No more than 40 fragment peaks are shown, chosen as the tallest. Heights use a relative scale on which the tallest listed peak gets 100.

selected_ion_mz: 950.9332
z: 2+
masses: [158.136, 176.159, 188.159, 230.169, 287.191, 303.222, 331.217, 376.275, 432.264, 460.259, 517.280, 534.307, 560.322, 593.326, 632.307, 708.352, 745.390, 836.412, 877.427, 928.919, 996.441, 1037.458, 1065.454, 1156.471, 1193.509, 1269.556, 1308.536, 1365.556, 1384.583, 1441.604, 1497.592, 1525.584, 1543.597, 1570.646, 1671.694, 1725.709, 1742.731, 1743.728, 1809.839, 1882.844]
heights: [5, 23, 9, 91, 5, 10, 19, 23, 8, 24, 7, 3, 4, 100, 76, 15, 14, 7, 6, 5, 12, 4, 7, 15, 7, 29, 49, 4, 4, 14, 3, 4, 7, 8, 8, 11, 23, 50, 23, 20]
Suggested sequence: (+229.16)-TEGDLC(+57.02)C(+57.02)QDGC(+57.02)K(+229.16)
P(correct): 99%
Other contenders: none found
Mods: a TMT 6/10/11-plex tag on the N-terminus, carbamidomethylation on C6, carbamidomethylation on C7, carbamidomethylation on C11 and a TMT 6/10/11-plex tag on K12
Molecular formula: C69[13C]8H127N19[15N]2O28S3
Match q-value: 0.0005
Protein: Uncharacterized protein (NEMVEDRAFT_v1g207973, A7S7G4)
Location: 1198-1209
Protein's organism: Nematostella vectensis
Precursor neutral mass: 1899.852 Da
Stretches of unproven order: none
Fragment ions: 376.275: y1+; 593.326: y3+; 708.352: y4+; 836.412: y5+; 996.441: y6+; 1156.471: y7+; 1269.556: y8+; 1384.583: y9+; 1441.604: y10+; 1570.646: y11+; 331.217: b1+; 460.259: b2+; 517.280: b3+; 632.307: b4+; 745.390: b5+; 1065.454: b7+; 1193.509: b8+; 1308.536: b9+; 1365.556: b10+; 1525.584: b11+; 303.222: a1+; 432.264: a2+; 1037.458: a7+; 1497.592: a11+; 230.169: whole tag

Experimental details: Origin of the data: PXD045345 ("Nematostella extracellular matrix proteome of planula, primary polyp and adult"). Sample: Nematostella vectensis. Experimental condition: material: decellularized mesoglea (extracellular matrix). Proteins were cut into peptides with trypsin. MS instrument: Q Exactive.